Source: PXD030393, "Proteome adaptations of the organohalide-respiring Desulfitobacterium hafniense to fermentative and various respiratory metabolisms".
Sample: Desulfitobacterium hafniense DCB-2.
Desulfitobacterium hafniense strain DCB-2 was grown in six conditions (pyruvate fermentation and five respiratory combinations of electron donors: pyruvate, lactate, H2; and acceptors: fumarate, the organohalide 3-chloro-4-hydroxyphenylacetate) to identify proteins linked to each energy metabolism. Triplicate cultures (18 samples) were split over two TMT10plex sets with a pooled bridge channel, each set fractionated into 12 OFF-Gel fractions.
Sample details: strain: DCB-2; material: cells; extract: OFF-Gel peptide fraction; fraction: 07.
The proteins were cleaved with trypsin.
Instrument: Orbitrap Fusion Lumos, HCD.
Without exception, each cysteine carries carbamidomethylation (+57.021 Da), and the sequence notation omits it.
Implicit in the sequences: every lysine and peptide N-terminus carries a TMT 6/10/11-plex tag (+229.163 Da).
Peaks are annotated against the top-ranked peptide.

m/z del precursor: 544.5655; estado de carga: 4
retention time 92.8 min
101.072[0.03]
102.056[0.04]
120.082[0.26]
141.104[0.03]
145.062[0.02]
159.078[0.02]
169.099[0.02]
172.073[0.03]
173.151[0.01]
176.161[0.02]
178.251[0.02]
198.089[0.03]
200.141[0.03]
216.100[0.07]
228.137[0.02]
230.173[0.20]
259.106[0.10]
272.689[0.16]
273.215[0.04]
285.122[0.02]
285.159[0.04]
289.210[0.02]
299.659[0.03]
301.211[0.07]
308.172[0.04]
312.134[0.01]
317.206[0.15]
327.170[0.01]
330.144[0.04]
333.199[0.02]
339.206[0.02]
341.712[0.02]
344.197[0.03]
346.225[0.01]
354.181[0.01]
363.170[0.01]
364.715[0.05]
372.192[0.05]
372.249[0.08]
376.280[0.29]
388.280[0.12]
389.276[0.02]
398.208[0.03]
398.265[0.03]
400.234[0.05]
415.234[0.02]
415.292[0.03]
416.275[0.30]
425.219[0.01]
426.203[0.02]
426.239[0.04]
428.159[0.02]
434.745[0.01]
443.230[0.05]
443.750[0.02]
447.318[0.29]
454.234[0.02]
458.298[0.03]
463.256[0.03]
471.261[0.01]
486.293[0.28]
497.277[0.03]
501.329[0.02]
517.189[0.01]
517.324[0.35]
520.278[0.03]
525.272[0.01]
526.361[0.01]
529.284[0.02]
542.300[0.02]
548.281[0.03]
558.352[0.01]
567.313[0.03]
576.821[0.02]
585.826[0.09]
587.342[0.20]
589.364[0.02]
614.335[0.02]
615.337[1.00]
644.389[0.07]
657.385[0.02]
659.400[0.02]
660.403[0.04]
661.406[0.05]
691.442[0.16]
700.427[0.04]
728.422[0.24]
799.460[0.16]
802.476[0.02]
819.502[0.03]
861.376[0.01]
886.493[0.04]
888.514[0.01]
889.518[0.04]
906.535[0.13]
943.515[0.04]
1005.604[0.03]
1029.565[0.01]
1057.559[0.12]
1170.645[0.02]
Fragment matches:
376.280: y1 +K
447.318: y2 +A
272.689: y3^2+ +P
691.442: y4 +F
346.225: y4^2+
819.502: y5 +Q
906.535: y6 +S
1005.604: y7 +V
301.211: b1 +A
372.249: b2 +A
486.293: b3 +N
615.337: b4 +E
728.422: b5 +I
799.460: b6 +A
886.493: b7 +S
943.515: b8 +G
1057.559: b9 +N
1170.645: b10 +L
526.361: y3-18
802.476: y5-17
273.215: a1
458.298: a3
587.342: a4
700.427: a5
1029.565: a9
141.104: int PA-28
145.062: int SG
159.078: int AS
169.099: int PA
172.073: int GN
198.089: int SQ-18
200.141: int NL-28
216.100: int SQ
228.137: int NL
259.106: int SGN
285.159: int GNL
330.144: int ASGN
363.170: int SQF
372.192: int SGNL
101.072: immonium Q
102.056: immonium E
120.082: immonium F
230.173: intact tag
Proposed sequence: AANEIASGNLVSQFPAK
Estimated confidence: very high, 99%
Precursor mass error: +10.5 ppm
Share of listed intensity explained: 67%
Organism: Desulfitobacterium hafniense